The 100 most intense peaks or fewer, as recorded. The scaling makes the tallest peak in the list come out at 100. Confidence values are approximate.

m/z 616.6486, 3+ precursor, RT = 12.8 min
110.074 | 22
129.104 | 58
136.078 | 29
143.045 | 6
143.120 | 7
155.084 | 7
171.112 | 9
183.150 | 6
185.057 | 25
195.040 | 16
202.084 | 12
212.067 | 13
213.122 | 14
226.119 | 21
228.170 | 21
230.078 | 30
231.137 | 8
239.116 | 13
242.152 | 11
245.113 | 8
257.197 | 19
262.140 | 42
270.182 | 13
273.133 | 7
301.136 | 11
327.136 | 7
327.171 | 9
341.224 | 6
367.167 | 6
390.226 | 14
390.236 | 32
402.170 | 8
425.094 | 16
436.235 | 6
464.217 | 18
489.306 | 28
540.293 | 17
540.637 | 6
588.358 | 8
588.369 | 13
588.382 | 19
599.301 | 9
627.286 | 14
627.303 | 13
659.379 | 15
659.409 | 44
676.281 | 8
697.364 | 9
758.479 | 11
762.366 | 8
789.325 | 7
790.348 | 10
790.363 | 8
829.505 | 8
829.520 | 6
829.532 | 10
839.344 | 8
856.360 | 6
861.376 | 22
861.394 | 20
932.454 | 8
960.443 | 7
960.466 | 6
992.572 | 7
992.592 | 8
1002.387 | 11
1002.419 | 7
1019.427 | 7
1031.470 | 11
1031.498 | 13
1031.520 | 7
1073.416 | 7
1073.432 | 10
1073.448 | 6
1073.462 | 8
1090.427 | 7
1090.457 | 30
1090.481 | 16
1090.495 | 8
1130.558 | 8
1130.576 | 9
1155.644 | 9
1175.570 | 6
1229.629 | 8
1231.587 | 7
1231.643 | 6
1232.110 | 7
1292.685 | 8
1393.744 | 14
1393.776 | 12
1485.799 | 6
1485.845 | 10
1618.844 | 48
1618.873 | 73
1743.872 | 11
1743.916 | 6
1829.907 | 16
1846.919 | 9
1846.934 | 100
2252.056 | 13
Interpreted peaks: 110.074 (immonium H), 136.078 (immonium Y), 202.084 (a2), 212.067 (b2-H2O), 230.078 (b2), 242.152 (internal-AVA), 245.113 (y2-NH3), 262.140 (y2), 270.182 (internal-VAV), 327.136 (b3), 390.236 (y3), 489.306 (y4), 540.293 (y14^3), 588.369 (y5), 627.286 (internal-PQTHY), 659.409 (y6), 676.281 (b6-NH3), 697.364 (y12^2), 758.479 (y7), 790.348 (internal-PQTHYY), 829.520 (y8), 839.344 (b7-NH3), 856.360 (b7), 992.572 (y9), 1002.387 (b8-NH3), 1019.427 (b8), 1073.432 (b9-NH3), 1090.457 (b9), 1155.644 (y10), 1292.685 (y11), 1393.744 (y12), 1618.873 (y14)
Sequences that fit:
1. DNPQTHYYAVAVVKKD	very high
Modified residues: none | Theoretical neutral mass: 1846.9214 Da | Backbone bonds with an ion: 13 of 15 | From protein: Serotransferrin (TF, Q29443) | Protein's organism: Bos taurus | Residues whose order the peaks leave open: D1-N2, K15-D16

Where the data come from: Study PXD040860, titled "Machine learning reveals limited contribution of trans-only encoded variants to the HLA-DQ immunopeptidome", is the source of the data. Taxonomy: Homo sapiens. The sample: run type: fraction series; strain: IHW09100; material: HLA-homozygous B lymphoblastoid cells; medium: RPMI with 15% fetal bovine serum and sodium pyruvate; extract: HLA-DQ-bound peptides (SPVL3 antibody affinity eluate); fraction: RP-HPLC fraction 18. Enzyme: none (no digestion step). Instrument = TripleTOF 5600.